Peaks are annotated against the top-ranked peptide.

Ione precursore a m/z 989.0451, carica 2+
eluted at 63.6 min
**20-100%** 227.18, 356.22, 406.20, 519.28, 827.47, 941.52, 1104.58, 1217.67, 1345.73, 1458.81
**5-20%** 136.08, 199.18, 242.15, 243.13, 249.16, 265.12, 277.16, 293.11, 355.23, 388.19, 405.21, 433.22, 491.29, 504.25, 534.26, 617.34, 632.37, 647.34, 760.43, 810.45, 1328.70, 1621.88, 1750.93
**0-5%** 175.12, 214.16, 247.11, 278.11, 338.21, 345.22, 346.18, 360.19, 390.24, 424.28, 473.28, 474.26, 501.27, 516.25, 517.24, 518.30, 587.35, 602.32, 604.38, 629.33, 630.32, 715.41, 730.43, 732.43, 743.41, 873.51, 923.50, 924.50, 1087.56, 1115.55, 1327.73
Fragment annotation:
ion	m/z
y1	175.12
y3	346.18
y4	433.22
y5	504.25
y6	617.34
y7	730.43
y8	827.47
y9	941.52
y10	1104.58
y11	1217.67
y12	1345.73
y13	1458.81
y14	1621.88
y15	1750.93
b2	227.18
b3	356.22
b4	519.28
b5	632.37
b6	760.43
b7	873.51
y8-NH3	810.45
y9-NH3	924.50
y10-NH3	1087.56
y12-NH3	1328.70
b3-H2O	338.21
b4-H2O	501.27
b6-NH3	743.41
a2	199.18
a4	491.29
a6	732.43
internal LQ-CO	214.16
internal LQ	242.15
internal LE	243.13
internal YL-CO	249.16
internal EY-CO	265.12
internal YL	277.16
internal YN	278.11
internal EY	293.11
internal LQI	355.23
internal LEY-H2O	388.19
internal YLQ	405.21
internal LEY	406.20
internal YLQI	518.30
internal EYLQ	534.26
Y immonium	136.08
Proposed peptides: {"ILEYLQIYNPILASGNR": "99%"}
Mods: none
Error: +1.3 ppm
Cleavages seen: 14 of 16
Protein match: Methylenetetrahydrofolate dehydrogenase [NAD(+)] (FUG_LOCUS431792, A0A4E9EFZ1)
Protein positions: 225-241

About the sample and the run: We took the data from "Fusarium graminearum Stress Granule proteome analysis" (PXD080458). The sample material stems from Fusarium graminearum. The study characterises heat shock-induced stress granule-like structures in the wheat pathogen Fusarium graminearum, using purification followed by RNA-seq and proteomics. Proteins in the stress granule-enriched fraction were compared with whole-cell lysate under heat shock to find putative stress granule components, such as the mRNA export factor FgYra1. The sample: extract: stress granule-enriched fraction. For digestion, trypsin was used. Instrument of acquisition: Q Exactive.